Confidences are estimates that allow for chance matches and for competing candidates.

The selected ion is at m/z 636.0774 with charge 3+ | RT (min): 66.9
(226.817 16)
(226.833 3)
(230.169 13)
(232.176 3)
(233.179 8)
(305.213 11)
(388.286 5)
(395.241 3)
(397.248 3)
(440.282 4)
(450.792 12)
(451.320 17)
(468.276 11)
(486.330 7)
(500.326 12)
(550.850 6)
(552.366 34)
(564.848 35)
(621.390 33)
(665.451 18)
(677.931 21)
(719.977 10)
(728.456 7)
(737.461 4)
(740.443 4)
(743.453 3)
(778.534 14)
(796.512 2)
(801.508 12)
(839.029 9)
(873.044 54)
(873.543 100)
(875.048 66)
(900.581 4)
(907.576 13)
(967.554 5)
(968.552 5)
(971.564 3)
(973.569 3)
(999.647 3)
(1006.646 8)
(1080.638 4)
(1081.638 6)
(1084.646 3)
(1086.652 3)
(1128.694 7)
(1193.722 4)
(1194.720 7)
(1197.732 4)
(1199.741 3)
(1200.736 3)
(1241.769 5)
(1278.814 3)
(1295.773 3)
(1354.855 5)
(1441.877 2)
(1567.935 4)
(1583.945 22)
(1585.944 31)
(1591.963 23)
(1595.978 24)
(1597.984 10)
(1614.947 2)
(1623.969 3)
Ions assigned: 451.320 is y1 +K[TMTpro], 552.366 is y2 +T, 665.451 is y3 +I, 778.534 is y4 +L, 907.576 is y5 +E, 1006.646 is y6 +V, 719.977 is y7²⁺ +K[TMTpro], 468.276 is b1 +[TMTpro]-Y, 900.581 is b2 +K[TMTpro], 450.792 is b2²⁺, 999.647 is b3 +V, 500.326 is b3²⁺, 1128.694 is b4 +E, 564.848 is b4²⁺, 1241.769 is b5 +L, 621.390 is b5²⁺, 1354.855 is b6 +I, 677.931 is b6²⁺, 728.456 is b7²⁺ +T, 440.282 is a1, 305.213 is cleaved tag
Sequences that fit:
1. [TMTpro]-YK[TMTpro]VELITK[TMTpro] | secure, 99%
Modified residues: a TMTpro tag on the N-terminus, a TMTpro tag on K2 and a TMTpro tag on K8; Calculated monoisotopic mass: 1905.2121 Da; Share of listed intensity explained: 36%; Cleavages seen: 7 of 7; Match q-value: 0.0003; Protein's organism: Bdellovibrio bacteriovorus

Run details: Sampled organism(s): Bdellovibrio bacteriovorus HD100. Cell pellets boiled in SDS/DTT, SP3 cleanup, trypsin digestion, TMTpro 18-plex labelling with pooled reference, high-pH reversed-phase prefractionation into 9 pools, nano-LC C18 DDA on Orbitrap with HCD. Sample details: strain: HD100 and K-12 MG1655; material: cell pellet; genotype: wild type; medium: Ca/HEPES buffer. Digested with trypsin. Data were collected on Orbitrap Fusion Lumos.